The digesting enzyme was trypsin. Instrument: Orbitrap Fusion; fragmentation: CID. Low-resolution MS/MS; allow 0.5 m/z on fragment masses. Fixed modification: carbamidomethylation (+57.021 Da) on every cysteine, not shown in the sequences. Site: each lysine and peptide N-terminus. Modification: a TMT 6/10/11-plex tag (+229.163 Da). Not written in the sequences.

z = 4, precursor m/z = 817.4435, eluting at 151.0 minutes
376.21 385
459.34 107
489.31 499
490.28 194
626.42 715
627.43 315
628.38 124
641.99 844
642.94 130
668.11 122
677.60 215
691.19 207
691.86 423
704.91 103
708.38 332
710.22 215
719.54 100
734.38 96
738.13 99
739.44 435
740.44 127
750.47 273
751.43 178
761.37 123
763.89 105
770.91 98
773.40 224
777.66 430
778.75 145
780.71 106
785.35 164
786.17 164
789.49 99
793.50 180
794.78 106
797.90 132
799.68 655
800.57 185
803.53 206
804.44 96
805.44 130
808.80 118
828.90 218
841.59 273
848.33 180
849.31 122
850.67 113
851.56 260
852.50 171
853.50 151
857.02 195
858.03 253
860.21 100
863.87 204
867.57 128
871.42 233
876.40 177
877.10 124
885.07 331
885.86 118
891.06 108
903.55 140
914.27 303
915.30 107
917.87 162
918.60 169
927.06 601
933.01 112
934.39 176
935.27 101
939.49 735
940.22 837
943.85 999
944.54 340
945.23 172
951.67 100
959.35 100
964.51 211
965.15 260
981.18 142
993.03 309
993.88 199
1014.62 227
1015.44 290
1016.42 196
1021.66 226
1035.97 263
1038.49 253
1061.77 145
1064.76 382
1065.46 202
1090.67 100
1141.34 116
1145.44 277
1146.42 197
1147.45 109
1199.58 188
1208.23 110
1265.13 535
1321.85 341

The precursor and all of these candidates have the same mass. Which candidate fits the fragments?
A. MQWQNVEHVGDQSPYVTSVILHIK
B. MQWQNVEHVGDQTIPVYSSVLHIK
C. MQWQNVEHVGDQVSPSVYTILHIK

A, namely MQWQNVEHVGDQSPYVTSVILHIK. Matched ions (b and y): 31 for A, 23 for B and 27 for C.

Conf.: near certain
Labelled peaks: y1 at 376.21, y2 at 489.31, y3 at 626.42, y4 at 739.44, y5 at 852.50, y6 at 951.67, y12^2 at 793.50, y15^2 at 943.85, y16^2 at 993.03, y17^2 at 1061.77, y17^3 at 708.38, b7 at 1145.44, b8^2 at 641.99, b11^2 at 777.66, b12^2 at 841.59, b13^2 at 885.07, b16^2 at 1064.76, b19^2 at 1208.23, y7-17 at 1021.66, b4-18 at 785.35, y22^3 or b22^3 at 927.06, y2 13C at 490.28, y3 13C at 627.43, y4 13C at 740.44, b7 13C at 1146.42